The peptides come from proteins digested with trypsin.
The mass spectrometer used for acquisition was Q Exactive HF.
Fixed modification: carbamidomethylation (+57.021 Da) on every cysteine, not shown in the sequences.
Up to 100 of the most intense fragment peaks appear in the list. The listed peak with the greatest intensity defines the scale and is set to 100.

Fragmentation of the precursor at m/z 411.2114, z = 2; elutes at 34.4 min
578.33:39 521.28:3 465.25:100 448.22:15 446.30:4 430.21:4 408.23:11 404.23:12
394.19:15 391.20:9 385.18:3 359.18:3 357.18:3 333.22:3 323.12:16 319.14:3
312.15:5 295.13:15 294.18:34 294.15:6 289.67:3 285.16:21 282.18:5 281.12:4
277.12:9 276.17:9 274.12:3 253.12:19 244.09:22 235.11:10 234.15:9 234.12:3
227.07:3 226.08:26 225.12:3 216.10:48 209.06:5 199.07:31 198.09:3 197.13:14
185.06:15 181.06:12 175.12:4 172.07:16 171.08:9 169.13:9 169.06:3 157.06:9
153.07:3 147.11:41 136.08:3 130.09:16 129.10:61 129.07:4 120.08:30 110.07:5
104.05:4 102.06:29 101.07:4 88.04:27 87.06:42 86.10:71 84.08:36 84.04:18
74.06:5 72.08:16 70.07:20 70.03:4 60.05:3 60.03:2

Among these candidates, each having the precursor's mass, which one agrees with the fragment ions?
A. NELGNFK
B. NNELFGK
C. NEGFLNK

A

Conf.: 95%
Assigned peaks:
465.25 y4
86.10 imm. L/I
129.10 y1-H2O
216.10 a2
87.06 a1
147.11 y1
578.33 y5
84.08 imm. K-NH3
294.18 y2
120.08 imm. F
102.06 imm. E
226.08 b2-H2O
244.09 b2
285.16 internal-LGN
84.04 imm. E-H2O
130.09 y1-NH3
172.07 internal-GN
448.22 y4-NH3
408.23 y3
391.20 y3-NH3
276.17 y2-H2O
357.18 b3
227.07 b2-NH3
319.14 internal-GNF
289.67 y5²⁺